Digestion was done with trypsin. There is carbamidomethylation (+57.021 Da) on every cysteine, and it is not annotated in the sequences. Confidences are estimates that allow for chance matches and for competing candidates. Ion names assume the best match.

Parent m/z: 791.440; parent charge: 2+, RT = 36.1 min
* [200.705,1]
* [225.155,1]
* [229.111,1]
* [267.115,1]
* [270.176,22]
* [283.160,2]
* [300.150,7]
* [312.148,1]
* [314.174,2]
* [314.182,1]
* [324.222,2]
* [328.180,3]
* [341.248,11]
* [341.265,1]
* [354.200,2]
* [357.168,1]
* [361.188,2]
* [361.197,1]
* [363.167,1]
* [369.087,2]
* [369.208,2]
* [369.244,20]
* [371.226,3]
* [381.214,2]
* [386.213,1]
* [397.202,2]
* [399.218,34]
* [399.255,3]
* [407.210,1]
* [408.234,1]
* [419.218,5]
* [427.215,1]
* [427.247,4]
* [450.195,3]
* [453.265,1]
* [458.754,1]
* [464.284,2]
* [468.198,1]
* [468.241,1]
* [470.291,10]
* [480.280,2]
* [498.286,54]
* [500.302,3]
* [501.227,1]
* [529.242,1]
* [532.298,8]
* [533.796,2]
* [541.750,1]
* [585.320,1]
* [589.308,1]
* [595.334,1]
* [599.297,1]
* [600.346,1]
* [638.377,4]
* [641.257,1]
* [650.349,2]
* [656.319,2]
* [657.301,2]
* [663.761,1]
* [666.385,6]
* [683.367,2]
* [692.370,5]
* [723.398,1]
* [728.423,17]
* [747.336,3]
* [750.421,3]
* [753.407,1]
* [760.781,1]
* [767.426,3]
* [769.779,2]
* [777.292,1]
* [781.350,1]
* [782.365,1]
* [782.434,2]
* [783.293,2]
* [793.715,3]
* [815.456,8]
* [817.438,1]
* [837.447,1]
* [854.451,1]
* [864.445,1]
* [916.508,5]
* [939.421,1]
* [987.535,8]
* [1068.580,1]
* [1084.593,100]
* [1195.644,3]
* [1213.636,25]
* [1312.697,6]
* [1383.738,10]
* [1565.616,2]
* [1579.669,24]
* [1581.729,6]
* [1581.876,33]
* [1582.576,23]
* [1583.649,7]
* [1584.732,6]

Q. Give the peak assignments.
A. 419.22 [y4+], 532.30 [y5+ +L], 728.42 [y7+ +PV], 815.46 [y8+ +S], 408.23 [y8++], 916.51 [y9+ +T], 458.75 [y9++], 987.54 [y10+ +A], 1084.59 [y11+ +P], 1213.64 [y12+ +E], 1312.70 [y13+ +V], 1383.74 [y14+ +A], 692.37 [y14++], 270.18 [b3+ +VVA], 369.24 [b4+ +V], 498.29 [b5+ +E], 595.33 [b6+ +P], 666.39 [b7+ +A], 767.43 [b8+ +T], 854.45 [b9+ +S], 314.18 [y3-H2O+], 533.80 [y11-H2O++], 1195.64 [y12-H2O+], 683.37 [y14-H2O++], 480.28 [b5-H2O+], 470.29 [a5+], 638.38 [a7+], 782.43 [parent-H2O++], 1581.88 [parent+], 300.15 [AVE internal], 397.20 [AVEP internal], 399.22 [VAVE internal]

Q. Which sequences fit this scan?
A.
1. VVAVEPATSPVLSQGK [99%]

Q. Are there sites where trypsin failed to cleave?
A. There are none.